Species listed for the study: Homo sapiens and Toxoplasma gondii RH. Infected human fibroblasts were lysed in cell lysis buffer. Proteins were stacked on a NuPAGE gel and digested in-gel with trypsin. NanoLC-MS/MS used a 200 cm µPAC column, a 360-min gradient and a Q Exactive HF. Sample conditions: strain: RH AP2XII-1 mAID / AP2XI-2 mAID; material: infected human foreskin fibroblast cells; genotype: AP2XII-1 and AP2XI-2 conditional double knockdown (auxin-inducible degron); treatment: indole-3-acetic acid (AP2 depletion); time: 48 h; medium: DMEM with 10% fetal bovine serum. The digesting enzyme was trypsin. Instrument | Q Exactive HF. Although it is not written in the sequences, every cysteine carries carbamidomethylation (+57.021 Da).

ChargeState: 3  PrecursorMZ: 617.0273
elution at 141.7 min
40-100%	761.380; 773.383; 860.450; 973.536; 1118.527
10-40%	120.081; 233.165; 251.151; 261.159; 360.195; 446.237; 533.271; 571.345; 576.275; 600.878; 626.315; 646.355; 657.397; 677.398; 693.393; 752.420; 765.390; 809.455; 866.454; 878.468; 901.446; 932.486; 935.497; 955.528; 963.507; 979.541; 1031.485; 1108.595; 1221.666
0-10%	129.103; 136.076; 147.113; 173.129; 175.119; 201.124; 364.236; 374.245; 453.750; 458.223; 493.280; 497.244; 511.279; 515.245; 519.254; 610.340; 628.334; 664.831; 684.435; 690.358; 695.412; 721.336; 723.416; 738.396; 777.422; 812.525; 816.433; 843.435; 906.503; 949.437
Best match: LHLVM[Oxidation]INAEKLPEVVK
Assignment confidence: 90%
Modifications: oxidation on M5; Chemical formula: C84H145N21O23S; Backbone bonds with an ion: 8 of 15; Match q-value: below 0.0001; Source protein: Putative thioredoxin (BN1205_038570, B6KPH1); Location: 192-207; Species: Toxoplasma gondii
Fragment ions: y(1)-H2O (129.103) | y(1) (147.113) | y(3)++ (173.129) | b(2) (251.151) | b(3) (364.236) | y(5) (571.345) | b(5) (610.340) | y(6) (684.435) | y(7) (812.525)
Another precursor seems to contribute: TVNALEIELQAQHNLR, 3+, precursor 617.00. Ions: y(1) (175.119) | b(2) (201.124) | b(6) (628.334) | y(8) (979.541) | y(9) (1108.595) | y(10) (1221.666)